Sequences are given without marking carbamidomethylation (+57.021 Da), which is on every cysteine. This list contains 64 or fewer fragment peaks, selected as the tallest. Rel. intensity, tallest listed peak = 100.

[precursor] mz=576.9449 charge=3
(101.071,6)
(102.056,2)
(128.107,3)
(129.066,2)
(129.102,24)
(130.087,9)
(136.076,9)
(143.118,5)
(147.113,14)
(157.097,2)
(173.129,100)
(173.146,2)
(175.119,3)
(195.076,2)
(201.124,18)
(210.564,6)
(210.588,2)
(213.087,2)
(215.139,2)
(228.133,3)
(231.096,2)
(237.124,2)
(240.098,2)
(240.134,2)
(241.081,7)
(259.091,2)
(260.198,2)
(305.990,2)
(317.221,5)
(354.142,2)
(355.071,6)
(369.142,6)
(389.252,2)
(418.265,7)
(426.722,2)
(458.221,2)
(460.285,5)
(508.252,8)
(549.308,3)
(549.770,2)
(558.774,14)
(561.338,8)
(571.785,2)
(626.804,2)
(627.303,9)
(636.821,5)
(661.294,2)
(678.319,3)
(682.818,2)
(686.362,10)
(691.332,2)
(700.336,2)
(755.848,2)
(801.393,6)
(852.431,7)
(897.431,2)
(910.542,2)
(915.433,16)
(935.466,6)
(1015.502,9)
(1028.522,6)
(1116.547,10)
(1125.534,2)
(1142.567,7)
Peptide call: SLEEQNLNDHMTGIK (0.99)
Calculated mass: 1727.8148 Da
Precursor error: -1.1 ppm
Share of listed intensity explained: 65%
Bond coverage: 12 of 14
Species: Clostridioides difficile
Peak assignments: 147.11: y1, 260.20: y2, 317.22: y3, 418.27: y4, 549.31: y5, 686.36: y6, 801.39: y7, 915.43: y8, 458.22: y8^2+, 1028.52: y9, 1142.57: y10, 571.79: y10^2+, 700.34: y12^2+, 201.12: b2, 129.10: y1-H2O, 130.09: y1-NH3, 897.43: y8-H2O, 1125.53: y10-NH3, 626.80: y11-H2O^2+, 627.30: y11-NH3^2+, 691.33: y12-H2O^2+, 755.85: y13-H2O^2+, 173.13: a2, 228.13: NL internal, 231.10: EE-CO internal, 241.08: EE-H2O internal, 259.09: EE internal, 101.07: immonium Q, 102.06: immonium E

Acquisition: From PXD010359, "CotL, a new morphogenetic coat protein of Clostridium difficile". Source organism: Clostridioides difficile 630. Sample details: strain: 630; material: spores; extract: total spore proteins, urea 8 M. Protease used: trypsin. MS instrument: Q Exactive HF | fragmentation: HCD.